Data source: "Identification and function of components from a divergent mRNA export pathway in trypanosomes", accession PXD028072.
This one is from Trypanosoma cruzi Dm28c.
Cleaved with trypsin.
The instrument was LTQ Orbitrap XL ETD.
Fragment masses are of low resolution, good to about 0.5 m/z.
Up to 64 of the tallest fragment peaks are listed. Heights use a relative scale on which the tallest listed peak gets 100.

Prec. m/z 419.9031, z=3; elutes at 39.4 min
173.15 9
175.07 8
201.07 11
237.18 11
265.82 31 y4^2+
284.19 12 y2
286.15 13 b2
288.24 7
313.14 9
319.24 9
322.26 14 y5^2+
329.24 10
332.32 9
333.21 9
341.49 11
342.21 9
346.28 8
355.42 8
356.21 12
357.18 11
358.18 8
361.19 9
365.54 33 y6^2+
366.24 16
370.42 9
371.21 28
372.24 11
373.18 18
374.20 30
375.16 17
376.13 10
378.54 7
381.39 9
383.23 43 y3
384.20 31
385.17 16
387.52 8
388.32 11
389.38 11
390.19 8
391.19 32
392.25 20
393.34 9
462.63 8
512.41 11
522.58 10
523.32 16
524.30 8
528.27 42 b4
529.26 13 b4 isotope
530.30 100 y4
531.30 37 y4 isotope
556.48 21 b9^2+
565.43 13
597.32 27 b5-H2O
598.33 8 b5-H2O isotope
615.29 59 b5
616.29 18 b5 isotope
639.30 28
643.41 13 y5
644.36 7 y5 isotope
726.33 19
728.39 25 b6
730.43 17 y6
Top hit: RELESLFVHK
Estimated confidence: 99%
Mods: none | Molecular formula: C57H92N16O16 | Monoisotopic mass: 1256.6877 Da | Precursor error: -0.2 ppm | Explained intensity: 48% | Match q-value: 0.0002 | Order not fixed by the main ion series: R1-E2, L3-E4